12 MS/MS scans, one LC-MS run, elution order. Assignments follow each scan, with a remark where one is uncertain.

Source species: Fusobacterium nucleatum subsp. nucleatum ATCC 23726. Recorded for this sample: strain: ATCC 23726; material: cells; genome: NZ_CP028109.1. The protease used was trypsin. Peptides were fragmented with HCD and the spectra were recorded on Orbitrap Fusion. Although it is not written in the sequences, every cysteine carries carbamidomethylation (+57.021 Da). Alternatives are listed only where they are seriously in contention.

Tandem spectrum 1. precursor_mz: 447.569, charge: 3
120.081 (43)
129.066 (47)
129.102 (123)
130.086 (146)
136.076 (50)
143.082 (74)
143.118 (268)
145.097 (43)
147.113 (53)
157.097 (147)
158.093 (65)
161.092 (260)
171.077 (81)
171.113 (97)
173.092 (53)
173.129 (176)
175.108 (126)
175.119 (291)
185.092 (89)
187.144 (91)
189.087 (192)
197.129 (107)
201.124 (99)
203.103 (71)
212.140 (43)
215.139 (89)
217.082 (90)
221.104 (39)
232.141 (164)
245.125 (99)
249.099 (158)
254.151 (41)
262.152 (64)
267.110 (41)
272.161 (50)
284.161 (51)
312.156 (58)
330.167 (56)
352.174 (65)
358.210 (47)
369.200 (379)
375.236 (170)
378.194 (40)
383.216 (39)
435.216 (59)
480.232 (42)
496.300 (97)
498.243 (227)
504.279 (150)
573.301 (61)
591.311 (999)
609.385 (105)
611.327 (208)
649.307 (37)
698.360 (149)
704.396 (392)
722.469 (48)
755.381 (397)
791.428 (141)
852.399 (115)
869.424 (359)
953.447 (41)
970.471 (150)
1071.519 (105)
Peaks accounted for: y1+ 175.119 | y2+ 232.141 | y3+ 369.200 | y4+ 498.243 | y5+ 611.327 | y6+ 698.360 | y7+ 755.381 | y7++ 378.194 | y8+ 869.424 | y8++ 435.216 | y9+ 970.471 | y10+ 1071.519 | b2+ 157.097 | y1-NH3+ 158.093 | y3-NH3+ 352.174 | y4-H2O+ 480.232 | y8-NH3+ 852.399 | y9-NH3+ 953.447 | a2+ 129.102 | internal-GIT-H2O 254.151 | internal-GIT 272.161 | internal-SLE-H2O 312.156 | internal-SLE 330.167
Likeliest peptide: VGITTNGSLEHGR [almost certain, 99%]
Matched intensity: 39%
Looks chimeric with: TAIIIAHR (2+), giving b2+ 173.092 | y3+ 383.216 | y4+ 496.300 | y5+ 609.385 | y6+ 722.469

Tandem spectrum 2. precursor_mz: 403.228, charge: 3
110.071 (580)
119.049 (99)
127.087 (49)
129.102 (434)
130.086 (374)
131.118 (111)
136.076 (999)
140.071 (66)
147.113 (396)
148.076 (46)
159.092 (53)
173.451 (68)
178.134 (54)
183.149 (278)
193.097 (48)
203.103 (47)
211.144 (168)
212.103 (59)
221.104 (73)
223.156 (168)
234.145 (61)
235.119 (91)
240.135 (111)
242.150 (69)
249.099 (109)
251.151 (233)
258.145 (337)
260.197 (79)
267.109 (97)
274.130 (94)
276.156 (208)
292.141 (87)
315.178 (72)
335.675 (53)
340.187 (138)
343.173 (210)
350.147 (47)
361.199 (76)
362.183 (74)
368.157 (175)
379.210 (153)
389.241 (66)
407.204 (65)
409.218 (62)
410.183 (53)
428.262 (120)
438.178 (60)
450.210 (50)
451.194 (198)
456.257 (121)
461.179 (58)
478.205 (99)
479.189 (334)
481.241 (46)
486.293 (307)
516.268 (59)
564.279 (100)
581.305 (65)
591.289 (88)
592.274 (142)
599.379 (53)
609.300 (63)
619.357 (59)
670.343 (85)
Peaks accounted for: y1+ 147.113 | y2+ 276.156 | y3+ 389.241 | y4+ 486.293 | y5+ 599.379 | b2+ 242.150 | b5+ 609.300 | y1-H2O+ 129.102 | y1-NH3+ 130.086 | y2-H2O+ 258.145 | b5-H2O+ 591.289 | b5-NH3+ 592.274 | a5+ 581.305 | internal-PIE 340.187 | internal-TEH-H2O 350.147 | internal-TEH 368.157 | internal-TEHL 481.241 | imm H 110.071
Likeliest peptide: IQTEHLPIEK [almost certain, 99%]
Matched intensity: 39%

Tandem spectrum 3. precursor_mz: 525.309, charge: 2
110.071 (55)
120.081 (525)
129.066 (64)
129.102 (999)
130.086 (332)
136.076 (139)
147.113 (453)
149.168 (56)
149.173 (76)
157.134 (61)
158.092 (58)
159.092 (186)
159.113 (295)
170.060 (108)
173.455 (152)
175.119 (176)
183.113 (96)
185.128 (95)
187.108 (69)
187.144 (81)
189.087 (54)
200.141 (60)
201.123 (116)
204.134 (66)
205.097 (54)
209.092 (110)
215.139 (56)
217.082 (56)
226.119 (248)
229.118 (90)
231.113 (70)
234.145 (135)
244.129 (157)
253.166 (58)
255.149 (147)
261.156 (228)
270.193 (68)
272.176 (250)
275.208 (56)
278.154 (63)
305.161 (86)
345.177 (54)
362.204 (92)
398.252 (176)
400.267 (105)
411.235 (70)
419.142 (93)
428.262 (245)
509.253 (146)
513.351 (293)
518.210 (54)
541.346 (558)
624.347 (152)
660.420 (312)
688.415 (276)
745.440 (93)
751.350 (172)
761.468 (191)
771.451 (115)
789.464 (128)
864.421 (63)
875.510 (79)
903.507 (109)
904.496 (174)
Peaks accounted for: y1+ 147.113 | y2+ 261.156 | y3+ 362.204 | b4+ 428.262 | b5+ 541.346 | b6+ 688.415 | b7+ 789.464 | b8+ 903.507 | y1-H2O+ 129.102 | y1-NH3+ 130.086 | y2-NH3+ 244.129 | y3-NH3+ 345.177 | b4-NH3+ 411.235 | b7-H2O+ 771.451 | a4+ 400.267 | a5+ 513.351 | a6+ 660.420 | a7+ 761.468 | a8+ 875.510 | imm F 120.081
Likeliest peptide: RASLIFTNK [almost certain, 99%]
Matched intensity: 53%

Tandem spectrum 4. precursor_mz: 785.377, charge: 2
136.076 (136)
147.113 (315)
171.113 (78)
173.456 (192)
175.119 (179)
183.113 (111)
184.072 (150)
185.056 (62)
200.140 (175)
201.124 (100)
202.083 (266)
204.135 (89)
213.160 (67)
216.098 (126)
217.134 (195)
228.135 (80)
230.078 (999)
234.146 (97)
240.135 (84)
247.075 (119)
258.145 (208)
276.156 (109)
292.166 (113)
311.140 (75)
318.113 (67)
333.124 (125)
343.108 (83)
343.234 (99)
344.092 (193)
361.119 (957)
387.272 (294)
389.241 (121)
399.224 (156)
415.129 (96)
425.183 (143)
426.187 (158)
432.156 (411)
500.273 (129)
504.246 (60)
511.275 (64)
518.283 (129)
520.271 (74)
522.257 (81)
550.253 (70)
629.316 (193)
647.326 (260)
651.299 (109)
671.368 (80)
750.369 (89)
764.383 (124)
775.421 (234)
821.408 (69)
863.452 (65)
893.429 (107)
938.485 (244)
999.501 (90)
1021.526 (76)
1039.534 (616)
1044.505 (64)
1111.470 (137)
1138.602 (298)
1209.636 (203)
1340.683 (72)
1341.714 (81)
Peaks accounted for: y1+ 147.113 | y2+ 276.156 | y3+ 389.241 | y4+ 518.283 | y5+ 647.326 | y6+ 775.421 | y7+ 938.485 | y8+ 1039.534 | y8++ 520.271 | y9+ 1138.602 | y10+ 1209.636 | y11+ 1340.683 | b2+ 230.078 | b3+ 361.119 | b4+ 432.156 | y2-H2O+ 258.145 | y4-H2O+ 500.273 | y5-H2O+ 629.316 | y8-H2O+ 1021.526 | b3-H2O+ 343.108 | b3-NH3+ 344.092 | b4-NH3+ 415.129 | a2+ 202.083 | a3+ 333.124 | internal-AV 171.113 | internal-VT-H2O 183.113 | internal-VT 201.124 | internal-DM 247.075 | internal-YK 292.166 | internal-DMA 318.113 | internal-TYKE 522.257 | internal-YKEE 550.253 | imm Y 136.076
Likeliest peptide: NDMAVTYKEELEK [almost certain, 99%]
Matched intensity: 67%

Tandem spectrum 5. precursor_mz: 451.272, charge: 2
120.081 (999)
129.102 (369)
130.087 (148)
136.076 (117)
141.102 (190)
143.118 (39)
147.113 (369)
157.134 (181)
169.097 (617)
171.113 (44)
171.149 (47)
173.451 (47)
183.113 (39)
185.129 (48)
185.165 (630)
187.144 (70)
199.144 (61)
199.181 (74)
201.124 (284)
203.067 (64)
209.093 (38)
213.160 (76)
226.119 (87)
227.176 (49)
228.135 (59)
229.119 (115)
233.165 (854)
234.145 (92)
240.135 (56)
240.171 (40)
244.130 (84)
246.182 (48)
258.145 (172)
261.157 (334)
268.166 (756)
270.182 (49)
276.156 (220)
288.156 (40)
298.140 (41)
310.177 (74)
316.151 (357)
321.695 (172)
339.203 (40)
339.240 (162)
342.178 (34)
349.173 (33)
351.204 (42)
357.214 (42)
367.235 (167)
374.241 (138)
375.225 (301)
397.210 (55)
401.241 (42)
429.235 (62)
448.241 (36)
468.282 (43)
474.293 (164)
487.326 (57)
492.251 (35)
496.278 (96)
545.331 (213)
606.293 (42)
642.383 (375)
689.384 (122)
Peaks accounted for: y1+ 147.113 | y2+ 261.157 | y3+ 374.241 | y4+ 487.326 | y6+ 689.384 | b2+ 213.160 | y1-H2O+ 129.102 | y1-NH3+ 130.087 | y2-NH3+ 244.130 | y3-NH3+ 357.214 | b4-H2O+ 397.210 | a2+ 185.165
Likeliest peptide: VISDILNK [almost certain, 98%]
Matched intensity: 23%

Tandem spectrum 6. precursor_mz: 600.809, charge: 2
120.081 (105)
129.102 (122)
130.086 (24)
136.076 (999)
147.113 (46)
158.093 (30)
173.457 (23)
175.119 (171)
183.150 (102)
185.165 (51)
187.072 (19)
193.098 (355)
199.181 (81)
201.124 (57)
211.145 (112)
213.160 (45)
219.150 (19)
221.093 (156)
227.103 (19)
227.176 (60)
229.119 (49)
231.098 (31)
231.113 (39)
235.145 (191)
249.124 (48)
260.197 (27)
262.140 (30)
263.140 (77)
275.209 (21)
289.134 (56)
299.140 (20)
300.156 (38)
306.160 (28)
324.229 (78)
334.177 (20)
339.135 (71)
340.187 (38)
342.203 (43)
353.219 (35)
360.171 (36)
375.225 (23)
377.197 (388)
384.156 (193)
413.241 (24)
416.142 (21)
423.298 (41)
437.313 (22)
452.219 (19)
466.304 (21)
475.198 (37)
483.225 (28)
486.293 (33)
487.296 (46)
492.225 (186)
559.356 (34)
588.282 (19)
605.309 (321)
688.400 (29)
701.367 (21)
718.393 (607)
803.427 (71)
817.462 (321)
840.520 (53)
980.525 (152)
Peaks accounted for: y1+ 175.119 | y2+ 306.160 | y3+ 377.197 | y4+ 492.225 | y5+ 605.309 | y6+ 718.393 | y7+ 817.462 | y8+ 980.525 | b2+ 221.093 | b3+ 384.156 | b4+ 483.225 | y1-NH3+ 158.093 | y2-NH3+ 289.134 | y3-NH3+ 360.171 | y4-NH3+ 475.198 | y5-NH3+ 588.282 | y6-NH3+ 701.367 | a2+ 193.098 | internal-VL-CO 185.165 | internal-DA 187.072 | internal-LL-CO 199.181 | internal-LD-CO 201.124 | internal-VL 213.160 | internal-LL 227.176 | internal-LD 229.119 | internal-YV-CO 235.145 | internal-YV 263.140 | internal-LDA 300.156 | internal-LLD 342.203 | internal-LLDA 413.241 | imm Y 136.076
Likeliest peptide: GYYVLLDAMR [almost certain, 99%]
Matched intensity: 77%

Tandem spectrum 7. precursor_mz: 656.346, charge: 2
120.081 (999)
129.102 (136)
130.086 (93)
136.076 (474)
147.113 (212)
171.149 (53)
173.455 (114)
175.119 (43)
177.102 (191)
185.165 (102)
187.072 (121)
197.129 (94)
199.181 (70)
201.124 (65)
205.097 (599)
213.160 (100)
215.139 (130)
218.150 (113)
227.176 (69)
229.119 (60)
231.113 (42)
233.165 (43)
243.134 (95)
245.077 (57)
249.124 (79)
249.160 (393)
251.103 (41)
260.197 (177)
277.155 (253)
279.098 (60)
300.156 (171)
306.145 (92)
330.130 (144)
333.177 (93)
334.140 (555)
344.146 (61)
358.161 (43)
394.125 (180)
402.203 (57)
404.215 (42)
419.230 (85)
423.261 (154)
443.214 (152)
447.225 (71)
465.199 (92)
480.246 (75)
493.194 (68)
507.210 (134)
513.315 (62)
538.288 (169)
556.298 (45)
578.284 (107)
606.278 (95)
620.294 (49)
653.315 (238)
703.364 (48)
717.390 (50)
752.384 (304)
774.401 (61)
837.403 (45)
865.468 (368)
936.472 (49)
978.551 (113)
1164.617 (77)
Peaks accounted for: y1+ 147.113 | y2+ 260.197 | y3+ 423.261 | y4+ 538.288 | y5+ 653.315 | y6+ 752.384 | y7+ 865.468 | y8+ 978.551 | y10+ 1164.617 | b2+ 205.097 | b3+ 334.140 | b4+ 447.225 | b7+ 774.401 | y1-H2O+ 129.102 | y1-NH3+ 130.086 | a2+ 177.102 | a3+ 306.145 | a4+ 419.230 | internal-LV-CO 185.165 | internal-GE 187.072 | internal-IL-CO 199.181 | internal-LV 213.160 | internal-EI-CO 215.139 | internal-IL 227.176 | internal-EI 243.134 | internal-YL-CO 249.160 | internal-DY-CO 251.103 | internal-YL 277.155 | internal-DY 279.098 | internal-GEI 300.156 | internal-VDD 330.130 | internal-DDY 394.125 | internal-LVDD 443.214 | internal-VDDY 493.194 | internal-DDYL 507.210 | imm F 120.081 | imm Y 136.076
Likeliest peptide: FGEILVDDYLK [almost certain, 99%]
Matched intensity: 81%

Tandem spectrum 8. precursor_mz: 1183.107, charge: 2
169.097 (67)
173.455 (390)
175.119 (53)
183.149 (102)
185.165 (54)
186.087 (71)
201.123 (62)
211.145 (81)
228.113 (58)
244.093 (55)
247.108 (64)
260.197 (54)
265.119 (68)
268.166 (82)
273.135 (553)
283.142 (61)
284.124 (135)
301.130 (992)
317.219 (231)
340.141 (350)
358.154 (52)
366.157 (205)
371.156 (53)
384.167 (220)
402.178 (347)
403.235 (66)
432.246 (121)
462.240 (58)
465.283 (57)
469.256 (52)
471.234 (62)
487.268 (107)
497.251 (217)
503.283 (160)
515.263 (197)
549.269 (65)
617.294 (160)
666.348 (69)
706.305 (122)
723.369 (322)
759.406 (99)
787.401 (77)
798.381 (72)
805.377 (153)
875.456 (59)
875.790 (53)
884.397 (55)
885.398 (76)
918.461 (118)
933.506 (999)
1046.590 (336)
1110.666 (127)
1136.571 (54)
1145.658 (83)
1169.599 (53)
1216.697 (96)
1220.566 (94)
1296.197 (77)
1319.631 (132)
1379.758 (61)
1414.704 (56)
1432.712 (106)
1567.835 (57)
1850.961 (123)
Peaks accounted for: y2+ 260.197 | y3+ 317.219 | y4+ 432.246 | y5+ 503.283 | y6+ 666.348 | y7+ 723.369 | y9+ 933.506 | y10+ 1046.590 | y11+ 1145.658 | y12+ 1216.697 | y13+ 1379.758 | y15+ 1567.835 | y18+ 1850.961 | b2+ 301.130 | b3+ 402.178 | b4+ 515.263 | b7+ 798.381 | b11+ 1220.566 | b12+ 1319.631 | b13+ 1432.712 | b3-H2O+ 384.167 | b4-H2O+ 497.251 | b13-H2O+ 1414.704 | a2+ 273.135 | a4+ 487.268 | internal-PA 169.097 | internal-LP-CO 183.149 | internal-LP 211.145 | internal-ADG 244.093 | internal-YT-H2O 247.108 | internal-YT 265.119 | internal-PIG 268.166 | internal-PAD 284.124 | internal-PADS 371.156 | internal-PIGYAD 617.294
Likeliest peptide: HYTLPADSTYAVLPIGYADGLK [almost certain, 99%]
Matched intensity: 70%

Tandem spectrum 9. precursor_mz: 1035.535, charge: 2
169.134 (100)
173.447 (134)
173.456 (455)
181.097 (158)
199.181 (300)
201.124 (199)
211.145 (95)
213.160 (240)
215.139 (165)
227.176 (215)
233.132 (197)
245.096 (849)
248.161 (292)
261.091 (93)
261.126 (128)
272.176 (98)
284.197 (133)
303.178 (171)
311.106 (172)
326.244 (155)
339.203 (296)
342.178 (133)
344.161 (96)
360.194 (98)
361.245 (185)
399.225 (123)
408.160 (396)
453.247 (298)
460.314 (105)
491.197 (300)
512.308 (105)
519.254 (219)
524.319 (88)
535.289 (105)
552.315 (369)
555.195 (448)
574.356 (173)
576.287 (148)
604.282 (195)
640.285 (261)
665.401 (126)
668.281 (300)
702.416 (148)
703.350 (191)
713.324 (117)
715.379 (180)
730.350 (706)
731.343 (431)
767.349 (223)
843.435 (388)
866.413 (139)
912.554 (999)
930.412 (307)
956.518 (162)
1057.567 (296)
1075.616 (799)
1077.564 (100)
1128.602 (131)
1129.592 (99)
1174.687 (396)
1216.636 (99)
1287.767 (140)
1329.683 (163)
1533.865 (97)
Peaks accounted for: y2+ 248.161 | y3+ 361.245 | y4+ 460.314 | y5+ 574.356 | y6+ 702.416 | y8+ 912.554 | y9+ 1075.616 | y10+ 1174.687 | y11+ 1287.767 | y13-CH4SO+ 1533.865 | a2+ 201.124 | internal-PLQ 339.203 | internal-QNV 342.178 | internal-M(ox)IV 360.194 | internal-PM(ox)Y 408.160 | internal-PLQN 453.247 | internal-PLQNV 552.315 | internal-PM(ox)YM(ox) 555.195 | internal-PLQNVI 665.401 | internal-PM(ox)YM(ox)I 668.281 | internal-PM(ox)YM(ox)IV 767.349
Likeliest peptide: DIPM(ox)YM(ox)IVYPLQNVITK [almost certain, 99%]
Matched intensity: 41%

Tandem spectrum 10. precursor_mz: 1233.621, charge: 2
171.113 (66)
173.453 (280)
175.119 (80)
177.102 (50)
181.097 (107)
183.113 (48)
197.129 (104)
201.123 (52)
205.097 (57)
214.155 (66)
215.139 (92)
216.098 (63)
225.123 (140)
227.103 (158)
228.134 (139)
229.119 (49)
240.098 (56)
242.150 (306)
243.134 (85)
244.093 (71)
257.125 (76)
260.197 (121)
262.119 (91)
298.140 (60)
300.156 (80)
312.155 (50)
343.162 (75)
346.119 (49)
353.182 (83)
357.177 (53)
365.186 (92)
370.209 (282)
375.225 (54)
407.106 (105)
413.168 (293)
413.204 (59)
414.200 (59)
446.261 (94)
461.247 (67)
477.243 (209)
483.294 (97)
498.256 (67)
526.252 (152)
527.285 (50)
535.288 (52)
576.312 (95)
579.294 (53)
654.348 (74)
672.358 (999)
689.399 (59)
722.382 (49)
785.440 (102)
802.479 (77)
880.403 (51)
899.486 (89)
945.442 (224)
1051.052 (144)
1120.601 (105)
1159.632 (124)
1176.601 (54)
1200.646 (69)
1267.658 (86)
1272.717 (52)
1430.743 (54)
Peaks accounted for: y2+ 260.197 | y3+ 375.225 | y4+ 446.261 | y6+ 672.358 | y7+ 785.440 | y8+ 899.486 | y11+ 1200.646 | y13+ 1430.743 | b2+ 205.097 | b5+ 579.294 | y6-H2O+ 654.348 | a2+ 177.102 | internal-PEA 298.140 | internal-ADL 300.156 | internal-PEAD 413.168 | internal-PEADL 526.252
Likeliest peptide: GFINFNTELTESTLNIPEADLK [highly likely, 90%]
Matched intensity: 34%

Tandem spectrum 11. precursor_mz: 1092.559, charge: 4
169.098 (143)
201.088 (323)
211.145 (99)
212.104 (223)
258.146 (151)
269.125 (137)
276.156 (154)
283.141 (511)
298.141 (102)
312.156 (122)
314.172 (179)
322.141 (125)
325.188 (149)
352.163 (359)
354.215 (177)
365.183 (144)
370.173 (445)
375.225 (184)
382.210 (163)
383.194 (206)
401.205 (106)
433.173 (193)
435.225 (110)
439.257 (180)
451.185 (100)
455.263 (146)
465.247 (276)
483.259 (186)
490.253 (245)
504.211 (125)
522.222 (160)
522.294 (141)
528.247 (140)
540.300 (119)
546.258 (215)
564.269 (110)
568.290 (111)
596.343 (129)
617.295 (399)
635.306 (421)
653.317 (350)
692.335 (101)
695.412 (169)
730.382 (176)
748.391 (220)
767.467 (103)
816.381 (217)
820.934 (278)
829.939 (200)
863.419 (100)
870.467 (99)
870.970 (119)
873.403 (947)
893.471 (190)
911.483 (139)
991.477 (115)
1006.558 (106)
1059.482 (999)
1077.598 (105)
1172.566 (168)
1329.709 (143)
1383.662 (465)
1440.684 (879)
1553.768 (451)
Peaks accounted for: y2+ 276.156 | y3+ 375.225 | y4+ 490.253 | y5+ 653.317 | y6+ 816.381 | y7+ 873.403 | y8+ 1059.482 | y9+ 1172.566 | y11+ 1383.662 | y11++ 692.335 | y12+ 1440.684 | y13+ 1553.768 | b2+ 201.088 | b3+ 314.172 | b4+ 401.205 | b5+ 564.269 | b6+ 635.306 | b7+ 748.391 | b8+ 863.419 | b9+ 991.477 | b12+ 1329.709 | b15++ 829.939 | y2-H2O+ 258.146 | b4-H2O+ 383.194 | b5-H2O+ 546.258 | b6-H2O+ 617.295 | b7-H2O+ 730.382 | b15-H2O++ 820.934 | b16-H2O++ 870.467 | internal-PA 169.098 | internal-PI 211.145 | internal-PN 212.104 | internal-GPN 269.125 | internal-PAN 283.141 | internal-EPA 298.141 | internal-SYA 322.141 | internal-PNI 325.188 | internal-QKP 354.215 | internal-PANS 370.173 | internal-IGPN 382.210 | internal-AISY 435.225 | internal-PIID 439.257 | internal-PANSI 483.259 | internal-PNIWG 568.290 | internal-PANSII 596.343 | b16-H2O++ isotope 870.970
Likeliest peptide: EAISYAIDQKPIIDTVFLGAGEPANSIIGPNIWGYYDVEK [almost certain, 99%]
Matched intensity: 81%

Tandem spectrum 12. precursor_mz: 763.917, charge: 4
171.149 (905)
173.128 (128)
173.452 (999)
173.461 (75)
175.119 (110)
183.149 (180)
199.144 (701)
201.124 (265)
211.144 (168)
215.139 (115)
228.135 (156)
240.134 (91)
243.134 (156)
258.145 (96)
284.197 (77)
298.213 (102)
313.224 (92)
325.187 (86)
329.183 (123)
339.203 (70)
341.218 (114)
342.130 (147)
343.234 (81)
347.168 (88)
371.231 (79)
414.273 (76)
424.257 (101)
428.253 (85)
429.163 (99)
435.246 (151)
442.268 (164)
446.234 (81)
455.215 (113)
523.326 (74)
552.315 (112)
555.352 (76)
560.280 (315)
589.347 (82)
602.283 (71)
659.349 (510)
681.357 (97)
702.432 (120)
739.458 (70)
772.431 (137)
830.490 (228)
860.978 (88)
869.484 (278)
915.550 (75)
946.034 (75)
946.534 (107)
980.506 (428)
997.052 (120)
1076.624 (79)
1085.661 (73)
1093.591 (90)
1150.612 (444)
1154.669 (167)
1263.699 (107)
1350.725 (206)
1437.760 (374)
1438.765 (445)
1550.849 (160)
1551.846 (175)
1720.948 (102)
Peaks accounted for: y1+ 175.119 | y3+ 347.168 | y4+ 446.234 | y5+ 560.280 | y6+ 659.349 | y7+ 772.431 | y8+ 869.484 | y8++ 435.246 | b2+ 243.134 | a2+ 215.139 | internal-PLN 325.187 | internal-IGAP 339.203 | internal-PDE 342.130 | internal-NPLV 424.257 | internal-ESPD 429.163 | internal-PDEI 455.215 | internal-PLVNV 523.326 | internal-PLLQH 589.347 | internal-PDEIF 602.283 | internal-PLLQHI 702.432
Likeliest peptide: LESPDEIFVPLLQHIGAPLNPLVNVGDR [about even, 45%] or LESPDEIFVPLLQHIGAPLNPIVNVGDR [about even, 45%]
These differ only by I and L, which have the same mass.